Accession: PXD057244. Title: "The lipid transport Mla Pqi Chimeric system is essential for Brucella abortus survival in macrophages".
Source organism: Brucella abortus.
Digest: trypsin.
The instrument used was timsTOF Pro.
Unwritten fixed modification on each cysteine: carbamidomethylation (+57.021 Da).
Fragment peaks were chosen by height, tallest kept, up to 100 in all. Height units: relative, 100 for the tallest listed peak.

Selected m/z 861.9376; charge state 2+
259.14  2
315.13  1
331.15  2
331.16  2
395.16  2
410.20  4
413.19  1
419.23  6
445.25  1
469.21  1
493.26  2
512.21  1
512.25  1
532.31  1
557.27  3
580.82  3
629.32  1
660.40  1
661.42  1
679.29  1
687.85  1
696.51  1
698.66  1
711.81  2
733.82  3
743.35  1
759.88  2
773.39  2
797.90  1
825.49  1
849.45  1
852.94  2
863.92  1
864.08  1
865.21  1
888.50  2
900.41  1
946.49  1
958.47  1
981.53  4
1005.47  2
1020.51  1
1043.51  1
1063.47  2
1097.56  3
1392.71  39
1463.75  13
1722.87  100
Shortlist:
1. TSAAPQADGTYKISGQK	90%
Calculated monoisotopic mass: 1721.8584 Da; Precursor error: +1.3 ppm; Intensity explained: 77%; Cleavages seen: 7 of 16; Source protein: 3-methylmercaptopropionyl-CoA dehydrogenase (BruAb2_0437, Q578S3)
Fragment matches: parent at 1722.87 | y13 at 1392.71 | y14 at 1463.75 | y4 at 419.23 | y9 at 981.53 | b5-H2O at 410.20 | b4 at 331.16 | parent-H2O++ at 852.94 | b11 at 1063.47 | y5 at 532.31 | y6 at 660.40 | int. QAD at 315.13 | b10 at 900.41 | y13-H2O++ at 687.85